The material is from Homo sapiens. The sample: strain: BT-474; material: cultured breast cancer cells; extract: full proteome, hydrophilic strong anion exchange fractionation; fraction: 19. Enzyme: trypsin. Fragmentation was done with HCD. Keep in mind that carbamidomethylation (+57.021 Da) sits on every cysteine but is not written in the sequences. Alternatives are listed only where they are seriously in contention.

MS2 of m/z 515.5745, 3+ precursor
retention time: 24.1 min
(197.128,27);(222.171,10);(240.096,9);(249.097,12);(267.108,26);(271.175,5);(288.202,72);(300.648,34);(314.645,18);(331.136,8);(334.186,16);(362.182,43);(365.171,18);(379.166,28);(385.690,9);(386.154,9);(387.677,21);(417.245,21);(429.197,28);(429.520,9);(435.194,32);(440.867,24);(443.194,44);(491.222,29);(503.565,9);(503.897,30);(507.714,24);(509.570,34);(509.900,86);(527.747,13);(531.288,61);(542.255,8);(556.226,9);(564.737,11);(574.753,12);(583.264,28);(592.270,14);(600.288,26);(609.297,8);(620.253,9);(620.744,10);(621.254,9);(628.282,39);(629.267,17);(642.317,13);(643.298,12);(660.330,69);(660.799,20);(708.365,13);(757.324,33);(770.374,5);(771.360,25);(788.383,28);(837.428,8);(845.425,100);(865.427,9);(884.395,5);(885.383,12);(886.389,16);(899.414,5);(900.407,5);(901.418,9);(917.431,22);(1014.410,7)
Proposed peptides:
#1 [Gln->pyro-Glu]-QIHEHEQENELR | 99%
Calculated mass: 1543.7015 Da
Share of listed intensity explained: 69%
Backbone bonds with an ion: 9 of 11
Protein match: Serine/threonine-protein kinase TAO3 (TAOK3, Q9H2K8)
Species: Homo sapiens
Ions assigned: 197.128: a2; 249.097: int HE-H2O; 267.108: int HE; 271.175: y2-NH3; 288.202: y2; 314.645: b5^2; 334.186: a3; 362.182: b3; 379.166: b6^2; 385.690: y6-H2O^2; 417.245: y3; 440.867: y10^3; 443.194: b7^2; 491.222: b4; 507.714: b8^2; 509.570: precursor-H2O^3; 509.900: precursor-NH3^3; 527.747: y8^2; 531.288: y4; 556.226: b9-NH3^2; 564.737: b9^2; 583.264: y9-H2O^2; 592.270: y9^2; 600.288: a5; 620.253: b10-H2O^2; 620.744: b10-NH3^2; 628.282: b5; 642.317: y5-H2O; 643.298: y5-NH3; 660.330: y5; 660.799: y10^2; 757.324: b6; 770.374: y6-H2O; 771.360: y6-NH3; 788.383: y6; 885.383: b7; 899.414: y7-H2O; 900.407: y7-NH3; 917.431: y7